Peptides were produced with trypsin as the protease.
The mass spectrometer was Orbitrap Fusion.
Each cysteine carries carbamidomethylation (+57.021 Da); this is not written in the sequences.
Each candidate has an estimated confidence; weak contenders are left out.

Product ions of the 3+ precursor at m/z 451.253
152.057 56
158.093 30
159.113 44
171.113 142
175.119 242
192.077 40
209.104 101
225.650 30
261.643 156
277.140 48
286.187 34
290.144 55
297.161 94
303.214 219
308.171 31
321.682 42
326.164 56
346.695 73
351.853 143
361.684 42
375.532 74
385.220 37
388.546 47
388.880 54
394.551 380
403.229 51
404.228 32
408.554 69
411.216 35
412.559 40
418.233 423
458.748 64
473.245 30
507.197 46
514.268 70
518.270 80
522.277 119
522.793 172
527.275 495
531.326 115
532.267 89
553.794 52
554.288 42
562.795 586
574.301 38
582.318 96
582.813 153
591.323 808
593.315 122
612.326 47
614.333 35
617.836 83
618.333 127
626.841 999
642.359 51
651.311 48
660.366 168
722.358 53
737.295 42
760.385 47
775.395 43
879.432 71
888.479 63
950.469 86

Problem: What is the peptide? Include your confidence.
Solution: VAHRLDEIDRK, 0.99

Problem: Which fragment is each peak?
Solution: 303.21 y2; 531.33 y4; 660.37 y5; 775.40 y6; 888.48 y7; 522.79 y8^2; 591.32 y9^2; 394.55 y9^3; 626.84 y10^2; 418.23 y10^3; 171.11 b2; 308.17 b3; 346.70 b6^2; 411.22 b7^2; 286.19 y2-NH3; 642.36 y5-H2O; 321.68 y5-H2O^2; 582.32 y9-H2O^2; 582.81 y9-NH3^2; 617.84 y10-H2O^2; 618.33 y10-NH3^2; 209.10 int(AH); 385.22 int(RLD); 522.28 int(HRLD)